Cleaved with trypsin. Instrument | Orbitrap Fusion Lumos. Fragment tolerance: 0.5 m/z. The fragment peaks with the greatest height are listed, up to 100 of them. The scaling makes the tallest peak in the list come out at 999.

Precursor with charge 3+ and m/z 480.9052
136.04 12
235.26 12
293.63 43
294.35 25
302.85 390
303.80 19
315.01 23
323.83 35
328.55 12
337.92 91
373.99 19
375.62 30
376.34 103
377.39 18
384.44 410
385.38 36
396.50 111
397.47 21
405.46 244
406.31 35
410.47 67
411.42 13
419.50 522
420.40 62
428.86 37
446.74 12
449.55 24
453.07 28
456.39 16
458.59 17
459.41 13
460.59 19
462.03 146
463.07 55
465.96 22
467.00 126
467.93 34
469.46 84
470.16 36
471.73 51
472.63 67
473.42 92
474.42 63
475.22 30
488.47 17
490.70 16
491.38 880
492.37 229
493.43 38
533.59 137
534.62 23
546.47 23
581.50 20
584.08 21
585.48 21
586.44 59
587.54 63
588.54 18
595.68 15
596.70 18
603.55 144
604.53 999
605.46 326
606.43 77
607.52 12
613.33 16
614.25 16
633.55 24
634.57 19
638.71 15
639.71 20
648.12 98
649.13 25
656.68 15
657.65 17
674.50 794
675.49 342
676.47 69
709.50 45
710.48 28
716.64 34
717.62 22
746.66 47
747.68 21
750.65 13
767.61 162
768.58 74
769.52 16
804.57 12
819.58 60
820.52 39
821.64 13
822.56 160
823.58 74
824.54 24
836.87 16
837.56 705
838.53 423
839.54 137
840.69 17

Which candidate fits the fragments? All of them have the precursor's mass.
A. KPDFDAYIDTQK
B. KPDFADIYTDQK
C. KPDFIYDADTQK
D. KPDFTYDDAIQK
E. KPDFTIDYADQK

Answer A: KPDFDAYIDTQK.

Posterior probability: 99%
Ions assigned: 337.92 -> b6++ | 376.34 -> y3+ | 377.39 -> y3+ 13C | 384.44 -> y6++ | 419.50 -> b7++ | 467.00 -> b8-H2O++ | 473.42 -> y4-H2O+ | 491.38 -> y4+ | 492.37 -> y4+ 13C | 533.59 -> b9++ | 584.08 -> b10++ | 603.55 -> b5+ | 604.53 -> y5+ | 605.46 -> y5+ 13C | 648.12 -> b11++ or y11-H2O++ | 674.50 -> b6+ | 675.49 -> b6+ 13C | 767.61 -> y6+ | 768.58 -> y6+ 13C | 819.58 -> b7-H2O+ | 837.56 -> b7+